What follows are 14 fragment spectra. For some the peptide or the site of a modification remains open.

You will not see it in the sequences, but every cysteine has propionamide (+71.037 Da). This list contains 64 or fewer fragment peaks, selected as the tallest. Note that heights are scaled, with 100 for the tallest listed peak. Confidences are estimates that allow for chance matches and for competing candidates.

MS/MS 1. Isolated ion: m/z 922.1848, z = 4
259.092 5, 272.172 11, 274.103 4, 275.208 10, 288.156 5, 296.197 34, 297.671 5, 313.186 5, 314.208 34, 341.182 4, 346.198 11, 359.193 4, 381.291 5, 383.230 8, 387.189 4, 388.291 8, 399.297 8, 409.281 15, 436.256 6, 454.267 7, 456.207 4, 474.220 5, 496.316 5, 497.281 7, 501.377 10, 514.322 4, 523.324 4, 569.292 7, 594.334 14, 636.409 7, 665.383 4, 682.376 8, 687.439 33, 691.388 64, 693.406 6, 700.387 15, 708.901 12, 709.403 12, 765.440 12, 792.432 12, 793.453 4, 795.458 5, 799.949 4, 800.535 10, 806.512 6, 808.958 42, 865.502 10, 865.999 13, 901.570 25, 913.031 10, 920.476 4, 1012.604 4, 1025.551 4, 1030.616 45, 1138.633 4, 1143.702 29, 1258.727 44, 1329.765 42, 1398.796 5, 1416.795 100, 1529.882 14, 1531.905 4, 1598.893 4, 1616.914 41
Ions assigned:
272.17	y2 +PR
497.28	y4 +PQ
594.33	y5 +P
297.67	y5(2+)
691.39	y6 +P
346.20	y6(2+)
792.43	y7 +T
313.19	b3 +VVN
523.32	b5 +PL
636.41	b6 +I
806.51	b8 +GL
Best candidate: VVNPLIGLLGEYGGDSDYEEEEEEEQTPPPQPR - fairly confident, 90%
Formula: C160H241N39O61 | Precursor neutral mass: 3684.710 Da | Order not shown by the fragments: V1-N3, P4-L5, G7-L8, L9-Q26, P30-Q31, P32-R33

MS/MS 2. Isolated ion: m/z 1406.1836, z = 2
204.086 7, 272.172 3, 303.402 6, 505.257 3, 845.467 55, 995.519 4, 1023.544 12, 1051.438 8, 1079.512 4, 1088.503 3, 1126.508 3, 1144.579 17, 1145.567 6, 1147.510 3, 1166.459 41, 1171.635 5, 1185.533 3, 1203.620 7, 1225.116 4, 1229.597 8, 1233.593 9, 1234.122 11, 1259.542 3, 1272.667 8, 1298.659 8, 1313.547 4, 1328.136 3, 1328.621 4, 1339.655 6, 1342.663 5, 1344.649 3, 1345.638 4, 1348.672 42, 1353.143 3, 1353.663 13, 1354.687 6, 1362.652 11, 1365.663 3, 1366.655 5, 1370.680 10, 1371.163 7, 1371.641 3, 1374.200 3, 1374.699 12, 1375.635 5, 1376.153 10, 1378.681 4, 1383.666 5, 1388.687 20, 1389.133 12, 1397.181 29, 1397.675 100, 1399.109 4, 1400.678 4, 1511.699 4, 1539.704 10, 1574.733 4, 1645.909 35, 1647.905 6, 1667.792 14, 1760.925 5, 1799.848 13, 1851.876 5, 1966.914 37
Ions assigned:
505.26	y4
845.47	y7 +NLI
1144.58	y10 +PSD
1272.67	y11 +K
1645.91	y14 +FLI
1760.93	y15 +D
1023.54	y17(2+) +RE
1348.67	y22(2+)
1051.44	b8
1166.46	b9 +D
1539.70	b12 +FLI
1667.79	b13 +K
1851.88	b15 +PS
1966.91	b16 +D
1225.12	y20-NH3(2+)
1339.66	y22-H2O(2+)
1511.70	a12
1397.18	prec-H2O(2+)
1397.68	prec-NH3(2+)
Best candidate: DTEQYEREDFLIKPSDNLIVCGR - fairly confident, 90%
Formula: C121H191N33O42S | Precursor neutral mass: 2810.353 Da | Order not shown by the fragments: T2-E6, R7-E8, F10-I12, P14-S15, N17-I19, V20-R23

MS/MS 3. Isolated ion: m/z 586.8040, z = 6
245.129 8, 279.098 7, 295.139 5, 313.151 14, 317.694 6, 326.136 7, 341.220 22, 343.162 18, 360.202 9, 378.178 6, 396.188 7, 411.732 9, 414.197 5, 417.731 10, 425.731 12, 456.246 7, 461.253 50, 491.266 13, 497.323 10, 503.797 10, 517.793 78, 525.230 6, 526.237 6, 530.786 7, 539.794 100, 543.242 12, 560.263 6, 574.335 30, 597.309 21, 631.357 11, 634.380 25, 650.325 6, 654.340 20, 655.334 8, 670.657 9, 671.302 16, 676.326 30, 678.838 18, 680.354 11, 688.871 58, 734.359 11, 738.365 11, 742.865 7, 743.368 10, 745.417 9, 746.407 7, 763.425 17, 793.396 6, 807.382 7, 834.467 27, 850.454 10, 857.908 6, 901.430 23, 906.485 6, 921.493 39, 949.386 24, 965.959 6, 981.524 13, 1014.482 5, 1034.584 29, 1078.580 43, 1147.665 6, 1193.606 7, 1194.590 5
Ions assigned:
341.22	y3 +PPK
497.32	y4 +R
634.38	y5 +H
317.69	y5(2+)
763.43	y6 +E
834.47	y7 +A
417.73	y7(2+)
981.52	y8 +F
491.27	y8(2+)
1078.58	y9 +P
539.79	y9(2+)
360.20	y9(3+)
1193.61	y10 +D
597.31	y10(2+)
678.84	y11(2+) +Y
742.87	y12(2+) +Q
807.38	y13(2+) +E
857.91	y14(2+) +T
901.43	y15(2+) +S
676.33	y17(3+) +PQ
654.34	b6
850.45	b8 +PV
425.73	b8(2+)
921.49	b9 +A
461.25	b9(2+)
1034.58	b10 +L
517.79	b10(2+)
1147.67	b11 +L
574.34	b11(2+)
631.36	b12(2+) +N
688.87	b13(2+) +D
745.42	b14(2+) +I
746.41	y6-NH3
530.79	y9-H2O(2+)
734.36	b7-NH3
680.35	b13-NH3(2+)
245.13	int(PF)
279.10	int(YD)
295.14	int(PQS-H2O)
313.15	int(PQS)
343.16	int(LND)
414.20	int(PQST)
456.25	int(LLND)
543.24	int(PQSTE)
671.30	int(PQSTEQ)
738.37	int(PFAEHR)
743.37	y12(2+) isotope
Best candidate: KPGYHAPVALLNDIPQSTEQYDPFAEHRPPK - confident, 99%
Formula: C160H239N43O47 | Precursor neutral mass: 3514.780 Da | Order not shown by the fragments: K1-A6, P7-V8, P15-Q16, P29-K31

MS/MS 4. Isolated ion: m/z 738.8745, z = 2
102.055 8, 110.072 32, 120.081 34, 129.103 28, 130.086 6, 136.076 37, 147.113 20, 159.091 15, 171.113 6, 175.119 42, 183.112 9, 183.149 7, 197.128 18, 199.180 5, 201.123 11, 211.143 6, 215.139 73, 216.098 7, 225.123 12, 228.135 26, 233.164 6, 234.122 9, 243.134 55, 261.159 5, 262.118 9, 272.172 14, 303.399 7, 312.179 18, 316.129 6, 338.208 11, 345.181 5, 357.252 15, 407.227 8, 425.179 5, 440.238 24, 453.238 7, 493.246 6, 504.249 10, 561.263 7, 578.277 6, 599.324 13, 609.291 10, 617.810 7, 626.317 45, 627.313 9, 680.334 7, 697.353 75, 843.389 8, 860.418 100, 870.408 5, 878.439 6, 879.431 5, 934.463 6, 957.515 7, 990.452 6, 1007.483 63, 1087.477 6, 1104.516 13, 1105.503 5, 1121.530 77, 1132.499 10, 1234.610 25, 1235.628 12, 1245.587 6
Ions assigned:
175.12	y1 +R
312.18	y2 +H
440.24	y3 +Q
626.32	y4 +W
697.35	y5 +A
860.42	y6 +Y
1007.48	y7 +F
504.25	y7(2+)
1121.53	y8 +N
561.26	y8(2+)
1234.61	y9 +L
617.81	y9(2+)
243.13	b2 +EL
609.29	y4-NH3
680.33	y5-NH3
843.39	y6-NH3
990.45	y7-NH3
225.12	b2-H2O
338.21	b3-H2O
453.24	b4-NH3
599.32	b5-H2O
102.06	a1
215.14	a2
228.14	int(LN)
234.12	int(NF-CO)
262.12	int(NF)
425.18	int(NFY)
110.07	imm H
120.08	imm F
136.08	imm Y
159.09	imm W
Best candidate: ELLNFYAWQHR - confident, 99%
Formula: C70H97N19O17 | Precursor neutral mass: 1475.734 Da | Order not shown by the fragments: E1-L2

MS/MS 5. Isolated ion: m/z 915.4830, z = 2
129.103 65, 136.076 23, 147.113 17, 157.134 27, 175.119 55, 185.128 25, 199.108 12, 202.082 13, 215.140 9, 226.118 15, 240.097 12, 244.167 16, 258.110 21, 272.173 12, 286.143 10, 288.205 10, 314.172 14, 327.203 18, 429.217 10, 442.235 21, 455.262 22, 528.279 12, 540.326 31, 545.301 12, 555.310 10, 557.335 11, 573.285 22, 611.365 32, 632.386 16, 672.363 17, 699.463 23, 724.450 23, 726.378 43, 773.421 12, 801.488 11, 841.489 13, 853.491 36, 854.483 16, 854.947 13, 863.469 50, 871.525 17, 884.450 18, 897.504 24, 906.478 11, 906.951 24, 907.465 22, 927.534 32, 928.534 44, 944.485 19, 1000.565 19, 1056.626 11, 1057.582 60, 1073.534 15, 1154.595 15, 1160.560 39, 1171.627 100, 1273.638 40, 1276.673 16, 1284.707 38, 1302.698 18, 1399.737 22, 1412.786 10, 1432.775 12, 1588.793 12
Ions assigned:
175.12	y1 +R
288.21	y2 +L
545.30	y4 +QE
773.42	y6 +VE
944.49	y8 +GN
1073.53	y9 +E
1160.56	y10 +S
1273.64	y11 +L
1588.79	y14 +DTV
557.34	b5
528.28	y4-NH3
906.48	prec-H2O(2+)
Best candidate: LKDTVLSEGNVEQELR - fairly confident, 95%
Formula: C77H132N22O29 | Precursor neutral mass: 1828.951 Da | Order not shown by the fragments: L1-K2, D3-V5, G9-N10, V11-E12, Q13-E14

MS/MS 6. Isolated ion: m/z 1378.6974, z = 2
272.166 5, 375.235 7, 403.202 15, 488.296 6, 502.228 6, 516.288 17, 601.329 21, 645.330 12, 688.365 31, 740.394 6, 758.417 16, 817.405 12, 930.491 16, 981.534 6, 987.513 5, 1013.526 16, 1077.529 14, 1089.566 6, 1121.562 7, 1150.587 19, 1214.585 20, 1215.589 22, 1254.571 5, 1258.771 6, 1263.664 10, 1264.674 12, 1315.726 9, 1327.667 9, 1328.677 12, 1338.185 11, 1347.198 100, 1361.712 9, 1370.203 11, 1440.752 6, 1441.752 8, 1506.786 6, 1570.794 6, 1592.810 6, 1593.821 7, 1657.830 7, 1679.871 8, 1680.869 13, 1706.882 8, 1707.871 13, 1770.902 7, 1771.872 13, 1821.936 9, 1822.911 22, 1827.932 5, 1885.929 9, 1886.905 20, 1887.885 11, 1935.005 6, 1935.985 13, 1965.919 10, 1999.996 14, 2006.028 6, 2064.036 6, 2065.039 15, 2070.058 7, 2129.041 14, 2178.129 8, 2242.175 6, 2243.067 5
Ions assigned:
375.24	y3 +SLR
601.33	y5 +PE
688.37	y6 +S
817.41	y7 +E
930.49	y8 +L
1077.53	y9 +M[Oxidation]
1214.59	y10 +H
1327.67	y11 +L
1440.75	y12 +L
403.20	b4
516.29	b5 +L
758.42	b7 +LE
1679.87	b15
1013.53	y9-CH4SO
1150.59	y10-CH4SO
1263.66	y11-CH4SO
1706.88	y15-CH4SO
2064.04	y18-CH4SO
740.39	b7-H2O
1370.20	prec-NH3(2+)
1215.59	y10 isotope
1264.67	y11-CH4SO isotope
1328.68	y11 isotope
1441.75	y12 isotope
1680.87	b15 isotope
1707.87	y15-CH4SO isotope
Best candidate: ITGMLLEIDNSELLHM[Oxidation]LESPESLR - confident, 99%
Formula: C118H198N30O41S2 | Precursor neutral mass: 2755.380 Da | Order not shown by the fragments: I1-M4, L6-E7, I8-E12, P20-E21, S22-R24

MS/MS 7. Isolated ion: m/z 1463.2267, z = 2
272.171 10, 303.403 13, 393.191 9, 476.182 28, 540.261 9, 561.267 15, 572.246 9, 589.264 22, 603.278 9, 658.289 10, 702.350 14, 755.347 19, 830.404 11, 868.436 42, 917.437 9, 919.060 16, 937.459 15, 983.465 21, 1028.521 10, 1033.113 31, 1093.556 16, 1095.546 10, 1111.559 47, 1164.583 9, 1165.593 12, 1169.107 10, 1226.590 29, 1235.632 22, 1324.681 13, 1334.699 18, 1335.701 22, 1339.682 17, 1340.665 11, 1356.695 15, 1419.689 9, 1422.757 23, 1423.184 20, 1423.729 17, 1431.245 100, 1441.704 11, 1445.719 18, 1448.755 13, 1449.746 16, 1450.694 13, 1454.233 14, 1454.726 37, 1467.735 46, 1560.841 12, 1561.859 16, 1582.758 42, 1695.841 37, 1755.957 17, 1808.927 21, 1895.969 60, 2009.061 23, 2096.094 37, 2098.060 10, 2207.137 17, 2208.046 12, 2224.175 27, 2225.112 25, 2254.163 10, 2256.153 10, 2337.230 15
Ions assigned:
393.19	y3 +SMR
540.26	y4 +F
755.35	y6 +NT
868.44	y7 +I
983.47	y8 +D
1111.56	y9 +K
1226.59	y10 +D
1339.68	y11 +L
1467.74	y12 +Q
1582.76	y13 +D
1695.84	y14 +L
1808.93	y15 +L
1895.97	y16 +S
2009.06	y17 +I
2096.09	y18 +S
2337.23	y20 +IQ
1169.11	y20(2+)
476.18	b4
589.26	b5 +I
702.35	b6 +I
830.40	b7 +Q
917.44	b8 +S
1093.56	y9-H2O
1450.69	y12-NH3
2207.14	y19-NH3
572.25	b5-NH3
1441.70	b13-NH3
1431.25	prec-CH4SO(2+)
1454.23	prec-H2O(2+)
1454.73	prec-NH3(2+)
Best candidate: VDNM[Oxidation]IIQSISLLDQLDKDINTFSMR - fairly confident, 90%
Formula: C125H209N33O43S2 | Precursor neutral mass: 2924.439 Da | Order not shown by the fragments: V1-M4, N20-T21, S23-R25

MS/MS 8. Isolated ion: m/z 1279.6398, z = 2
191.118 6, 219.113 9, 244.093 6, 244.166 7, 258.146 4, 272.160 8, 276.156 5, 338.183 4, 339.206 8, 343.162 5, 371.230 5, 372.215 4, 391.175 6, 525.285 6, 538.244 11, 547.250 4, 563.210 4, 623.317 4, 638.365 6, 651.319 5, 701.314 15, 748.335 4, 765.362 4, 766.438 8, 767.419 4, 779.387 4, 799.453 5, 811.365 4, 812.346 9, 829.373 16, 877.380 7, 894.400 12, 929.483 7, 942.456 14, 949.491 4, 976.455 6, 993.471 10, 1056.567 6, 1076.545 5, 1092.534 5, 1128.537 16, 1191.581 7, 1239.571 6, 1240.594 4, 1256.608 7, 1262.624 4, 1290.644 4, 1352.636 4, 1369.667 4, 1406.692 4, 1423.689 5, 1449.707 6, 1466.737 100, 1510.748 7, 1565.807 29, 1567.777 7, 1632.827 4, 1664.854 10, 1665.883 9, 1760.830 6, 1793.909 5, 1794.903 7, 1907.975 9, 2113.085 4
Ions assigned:
276.16	y2 +EK
391.18	y3 +D
538.24	y4 +F
701.31	y5 +Y
829.37	y6 +Q
942.46	y7 +L
1128.54	y8 +W
1256.61	y9 +Q
1369.67	y10 +L
1466.74	y11 +P
1565.81	y12 +V
1664.85	y13 +V
1793.91	y14 +E
1907.98	y15 +N
219.11	b2 +AF
651.32	b6
765.36	b7 +N
894.40	b8 +E
993.47	b9 +V
1092.53	b10 +V
258.15	y2-H2O
811.37	y6-H2O
812.35	y6-NH3
1239.57	y9-NH3
1352.64	y10-NH3
1449.71	y11-NH3
748.34	b7-NH3
877.38	b8-NH3
976.46	b9-NH3
191.12	a2
623.32	a6
244.09	int(NE)
339.21	int(PLQ)
343.16	int(NEV)
525.29	int(PLQW)
638.37	int(PLQWL)
1794.90	y14 isotope
Best candidate: AFLDGFNEVVPLQWLQYFDEK - confident, 99%
Formula: C123H172N26O34 | Precursor neutral mass: 2557.265 Da | Order not shown by the fragments: A1-F2, L3-F6, E20-K21

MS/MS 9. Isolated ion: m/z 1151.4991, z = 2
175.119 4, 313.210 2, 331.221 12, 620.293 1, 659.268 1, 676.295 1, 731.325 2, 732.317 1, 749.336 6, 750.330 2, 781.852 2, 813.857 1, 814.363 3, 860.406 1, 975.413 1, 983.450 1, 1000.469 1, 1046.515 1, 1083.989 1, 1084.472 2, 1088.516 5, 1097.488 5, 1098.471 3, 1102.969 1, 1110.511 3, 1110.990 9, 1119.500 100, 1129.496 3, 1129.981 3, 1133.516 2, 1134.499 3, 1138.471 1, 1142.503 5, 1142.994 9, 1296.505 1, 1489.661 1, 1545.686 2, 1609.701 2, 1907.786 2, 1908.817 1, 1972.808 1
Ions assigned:
175.12	y1 +R
331.22	y2 +R
620.29	y4 +CD
749.34	y5 +E
813.86	y12(2+)
676.30	b7
1000.47	b10 +PNL
313.21	y2-H2O
731.33	y5-H2O
781.85	y12-CH4SO(2+)
659.27	b7-NH3
983.45	b10-NH3
1129.50	b11-H2O
1489.66	b14-CH4SO
1119.50	prec-CH4SO(2+)
814.36	y12(2+) isotope
Best candidate: TTSSANNPNLM[Oxidation]YQDECDRR - fairly confident, 90%
Formula: C90H144N30O37S2 | Precursor neutral mass: 2300.984 Da | Order not shown by the fragments: T1-N7, P8-L10, M11-D14, C16-D17

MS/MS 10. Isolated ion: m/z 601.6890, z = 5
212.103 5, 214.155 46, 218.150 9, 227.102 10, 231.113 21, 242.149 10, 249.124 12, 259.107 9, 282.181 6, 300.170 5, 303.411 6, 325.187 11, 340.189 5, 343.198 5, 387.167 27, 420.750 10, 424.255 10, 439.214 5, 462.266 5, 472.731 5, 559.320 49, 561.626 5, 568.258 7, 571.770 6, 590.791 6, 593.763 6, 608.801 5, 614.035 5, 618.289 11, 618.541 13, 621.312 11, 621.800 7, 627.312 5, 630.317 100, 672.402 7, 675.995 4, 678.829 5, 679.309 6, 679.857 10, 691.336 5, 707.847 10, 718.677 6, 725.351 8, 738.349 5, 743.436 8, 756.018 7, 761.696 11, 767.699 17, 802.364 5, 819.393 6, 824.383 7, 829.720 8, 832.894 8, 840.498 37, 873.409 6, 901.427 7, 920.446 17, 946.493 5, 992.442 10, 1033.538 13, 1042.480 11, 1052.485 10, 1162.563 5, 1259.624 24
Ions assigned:
439.21	y3 +YEK
568.26	y4 +E
1052.49	y8
590.79	y9(2+) +K
707.85	y11(2+) +PH
832.89	y13(2+) +SY
901.43	y14(2+) +H
767.70	y18(3+)
829.72	y19(3+) +W
1162.56	y9-H2O
824.38	y13-NH3(2+)
259.11	b2-H2O
387.17	b3-H2O
249.12	a2
Best candidate: EFQLWEEQLHSYPHKDQLQEYEK - fairly confident, 90%
Formula: C137H194N34O43 | Precursor neutral mass: 3003.409 Da | Order not shown by the fragments: E1-L4, E6-L9, S11-Y12, P13-H14, D16-Q19, Y21-K23

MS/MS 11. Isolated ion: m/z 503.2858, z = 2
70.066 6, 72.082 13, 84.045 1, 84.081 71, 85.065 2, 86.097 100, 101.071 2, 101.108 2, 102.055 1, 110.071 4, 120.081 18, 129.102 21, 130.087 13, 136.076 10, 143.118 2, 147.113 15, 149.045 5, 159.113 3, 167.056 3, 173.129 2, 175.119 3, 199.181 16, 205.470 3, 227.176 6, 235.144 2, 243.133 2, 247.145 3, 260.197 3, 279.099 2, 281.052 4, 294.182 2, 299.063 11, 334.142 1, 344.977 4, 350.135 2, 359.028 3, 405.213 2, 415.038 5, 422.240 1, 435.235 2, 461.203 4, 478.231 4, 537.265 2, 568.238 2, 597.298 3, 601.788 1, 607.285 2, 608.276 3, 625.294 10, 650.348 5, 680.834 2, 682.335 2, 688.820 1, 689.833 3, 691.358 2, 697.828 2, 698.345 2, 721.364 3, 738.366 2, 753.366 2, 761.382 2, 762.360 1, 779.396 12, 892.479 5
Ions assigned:
147.11	y1 +K
294.18	y2 +F
422.24	y3 +Q
537.27	y4 +D
650.35	y5 +L
779.40	y6 +E
892.48	y7 +L
227.18	b2 +IL
129.10	y1-H2O
130.09	y1-NH3
405.21	y3-NH3
761.38	y6-H2O
762.36	y6-NH3
199.18	a2
243.13	int(LE)
84.05	imm E-H2O
84.08	imm K-NH3
86.10	imm L/I
101.07	imm Q
101.11	imm K
102.06	imm E
120.08	imm F
Best candidate: ILELDQFK - confident, 98%
Formula: C47H76N10O14 | Precursor neutral mass: 1004.557 Da | Order not shown by the fragments: none

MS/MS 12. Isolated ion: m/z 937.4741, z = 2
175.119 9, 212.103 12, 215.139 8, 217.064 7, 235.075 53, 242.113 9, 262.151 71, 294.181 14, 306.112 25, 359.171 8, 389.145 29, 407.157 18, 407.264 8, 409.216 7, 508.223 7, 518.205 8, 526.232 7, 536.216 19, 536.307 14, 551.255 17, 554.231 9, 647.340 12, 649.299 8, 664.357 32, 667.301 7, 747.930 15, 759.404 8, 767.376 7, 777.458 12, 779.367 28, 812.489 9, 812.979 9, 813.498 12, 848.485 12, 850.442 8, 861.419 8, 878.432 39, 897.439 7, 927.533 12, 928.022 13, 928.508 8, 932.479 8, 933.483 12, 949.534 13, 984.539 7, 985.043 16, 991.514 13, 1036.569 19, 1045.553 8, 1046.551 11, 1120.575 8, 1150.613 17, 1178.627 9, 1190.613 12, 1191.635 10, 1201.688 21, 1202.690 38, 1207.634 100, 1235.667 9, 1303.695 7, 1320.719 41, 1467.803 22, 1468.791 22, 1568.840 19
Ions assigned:
294.18	y2 +FK
407.26	y3 +L
536.31	y4 +E
664.36	y5 +Q
777.46	y6 +I
848.49	y7 +A
949.53	y8 +T
1036.57	y9 +S
1150.61	y10 +N
1207.63	y11 +G
1320.72	y12 +I
1467.80	y13 +F
1568.84	y14 +T
235.08	b2 +M[Oxidation]S
306.11	b3 +A
407.16	b4 +T
554.23	b5 +F
667.30	b6 +I
647.34	y5-NH3
1190.61	y11-NH3
1303.70	y12-NH3
217.06	b2-H2O
242.11	b3-CH4SO
389.15	b4-H2O
536.22	b5-H2O
649.30	b6-H2O
526.23	a5
Best candidate: M[Oxidation]SATFIGNSTAIQELFK - confident, 98%
Formula: C83H132N20O27S | Precursor neutral mass: 1872.934 Da | Order not shown by the fragments: M1-S2, F16-K17

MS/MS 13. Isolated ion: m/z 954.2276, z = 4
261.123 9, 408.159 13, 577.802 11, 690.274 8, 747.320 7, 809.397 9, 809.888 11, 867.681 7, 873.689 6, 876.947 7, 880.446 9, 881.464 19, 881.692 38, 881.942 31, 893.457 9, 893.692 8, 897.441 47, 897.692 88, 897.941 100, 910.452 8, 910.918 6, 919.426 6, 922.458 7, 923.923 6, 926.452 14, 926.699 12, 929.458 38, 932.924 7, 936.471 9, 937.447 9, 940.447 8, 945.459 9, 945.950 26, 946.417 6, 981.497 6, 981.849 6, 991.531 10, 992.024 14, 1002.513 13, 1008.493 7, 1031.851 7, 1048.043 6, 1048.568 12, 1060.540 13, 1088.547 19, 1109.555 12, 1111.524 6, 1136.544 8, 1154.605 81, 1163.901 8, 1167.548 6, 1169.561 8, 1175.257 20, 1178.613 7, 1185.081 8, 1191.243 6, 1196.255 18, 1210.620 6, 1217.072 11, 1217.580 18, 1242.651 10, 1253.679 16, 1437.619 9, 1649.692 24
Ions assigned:
929.46	y8
1154.61	y10 +PK
577.80	y10(2+)
1253.68	y11 +V
991.53	y17(2+)
1242.65	y21(2+)
1002.51	y25(3+)
1060.54	y27(3+) +SS
1109.56	y28(3+) +M[Oxidation]
1163.90	y29(3+) +Y
1196.26	y30(3+) +P
897.44	y30(4+)
408.16	int(PYM[Oxidation])
897.69	y30(4+) isotope
897.94	y30(4+) 2nd isotope
992.02	y17(2+) isotope
Best candidate: INPYM[Oxidation]SSPCHIEM[Oxidation]ILTEKEQIVPKPEEEVAQK - fairly confident, 90%
Formula: C166H269N41O55S3 | Precursor neutral mass: 3812.881 Da | Order not shown by the fragments: I1-N2, P8-I11, E12-L15, T16-I21, P23-K24, P25-K32

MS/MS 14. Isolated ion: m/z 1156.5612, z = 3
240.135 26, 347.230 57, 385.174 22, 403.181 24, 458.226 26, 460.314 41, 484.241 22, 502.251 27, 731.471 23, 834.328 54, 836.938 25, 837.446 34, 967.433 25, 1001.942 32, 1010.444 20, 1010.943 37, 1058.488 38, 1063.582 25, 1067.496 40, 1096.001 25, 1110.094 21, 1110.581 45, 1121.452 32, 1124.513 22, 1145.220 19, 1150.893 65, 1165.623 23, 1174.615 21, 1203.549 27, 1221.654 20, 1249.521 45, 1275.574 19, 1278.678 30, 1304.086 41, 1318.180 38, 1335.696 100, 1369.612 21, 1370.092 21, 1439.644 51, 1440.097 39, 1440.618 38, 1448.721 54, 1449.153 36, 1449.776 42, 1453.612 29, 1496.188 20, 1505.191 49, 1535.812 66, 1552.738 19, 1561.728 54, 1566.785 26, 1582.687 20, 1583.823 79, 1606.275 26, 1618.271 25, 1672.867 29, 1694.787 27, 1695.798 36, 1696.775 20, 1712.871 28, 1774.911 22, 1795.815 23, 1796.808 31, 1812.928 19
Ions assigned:
347.23	y3 +ISK
460.31	y4 +L
731.47	y7 +GTL
1063.58	y11
1221.65	y13 +GT
1278.68	y14 +G
1335.70	y15 +G
1535.81	y17 +SL
1672.87	y18 +H
836.94	y18(2+)
1110.09	y23(2+)
458.23	b4
834.33	b7 +SCD
1121.45	b9 +CL
1249.52	b10 +Q
1453.61	b12 +GF
1795.82	b15 +QLT
1010.44	b17(2+) +HS
1561.73	y30-NH3(2+)
240.14	b2-H2O
1001.94	b17-NH3(2+)
1058.49	b18-NH3(2+)
1439.64	b28-NH3(2+)
1496.19	b29-NH3(2+)
1150.89	prec-NH3(3+)
837.45	y18(2+) isotope
1010.94	b17(2+) isotope
1796.81	b15 isotope
Best candidate: KEAESCDCLQGFQLTHSLGGGTGSGMGTLLISK - leaning, 65%; alternatively KEAESCDCLQGFQLTHSLGGGTGSGMGTLLLSK - doubtful, 25%
The I/L forms fit the peaks equally well.
Precursor neutral mass: 3466.662 Da

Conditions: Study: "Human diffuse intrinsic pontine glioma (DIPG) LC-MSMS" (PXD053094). Species of origin: Homo sapiens. Sample details: material: anti-Flag immunoprecipitate from whole-cell lysate; extract: Flag affinity pull-down, SDS-PAGE gel bands. For digestion, trypsin was used. Spectra from Q Exactive HF, fragmentation method HCD.